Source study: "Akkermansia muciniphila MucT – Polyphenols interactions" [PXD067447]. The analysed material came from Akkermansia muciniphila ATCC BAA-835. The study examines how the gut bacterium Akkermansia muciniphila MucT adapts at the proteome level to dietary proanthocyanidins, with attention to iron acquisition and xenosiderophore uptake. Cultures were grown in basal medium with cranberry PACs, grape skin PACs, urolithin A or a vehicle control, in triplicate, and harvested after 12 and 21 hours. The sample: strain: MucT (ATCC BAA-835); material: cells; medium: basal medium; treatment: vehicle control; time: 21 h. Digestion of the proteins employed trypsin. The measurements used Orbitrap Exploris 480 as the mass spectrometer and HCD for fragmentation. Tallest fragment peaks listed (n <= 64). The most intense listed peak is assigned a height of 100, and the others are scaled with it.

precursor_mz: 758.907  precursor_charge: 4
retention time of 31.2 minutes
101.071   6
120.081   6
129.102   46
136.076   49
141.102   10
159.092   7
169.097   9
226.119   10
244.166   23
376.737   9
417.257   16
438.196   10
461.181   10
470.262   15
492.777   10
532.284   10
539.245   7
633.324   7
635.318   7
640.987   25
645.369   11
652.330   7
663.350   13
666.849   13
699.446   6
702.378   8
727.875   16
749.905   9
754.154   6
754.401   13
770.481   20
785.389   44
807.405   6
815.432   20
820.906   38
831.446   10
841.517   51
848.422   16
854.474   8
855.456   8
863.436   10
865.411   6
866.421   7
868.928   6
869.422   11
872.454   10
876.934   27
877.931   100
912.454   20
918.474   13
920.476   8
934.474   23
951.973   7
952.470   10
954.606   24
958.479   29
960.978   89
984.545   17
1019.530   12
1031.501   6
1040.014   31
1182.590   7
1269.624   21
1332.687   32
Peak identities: y2 +PK (244.166); y4 +PE (470.262); y5 +Y (633.324); y7 +TM (865.411); y11 (1332.687); y11(2+) (666.849); y14(2+) +PTV (815.432); y15(2+) +N (872.454); y17(2+) +GD (958.479); y18(2+) +Y (1040.014); b7 (699.446); b8 +A (770.481); b9 +A (841.517); b10 +I (954.606); b13(2+) +YGD (645.369); b14(2+) +N (702.378); y1-18 (129.102); y18-17(2+) (1031.501); b8-18(2+) (376.737); precursor-18(4+) (754.401); Imm-Y (136.076)
Best match: KIVLASSAAIYGDNPTVPKLETMYPEPK - 0.90
PTMs: none | Elemental formula: C138H222N32O42S | Calculated mass: 3031.5940 Da | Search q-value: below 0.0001 | From protein: NAD-dependent epimerase/dehydratase (Amuc_0029, B2UL87) | Protein positions: 110-137 | Species: Akkermansia muciniphila | Precursor neutral mass: 3031.599 Da | Order not fixed by the main ion series: K1-S7, G12-D13, P15-V17, P18-E21, T22-M23, P25-E26, P27-K28
Probable co-eluting peptide: CKNDKRPEILGAEDANLPAGPDTISYTSWLDNRK, 5+, precursor 758.38. Ions: y3 (417.257); b4 (461.181); y4 (532.284); y6 (831.446); y8 (1019.530); y9 (1182.590); y10 (1269.624)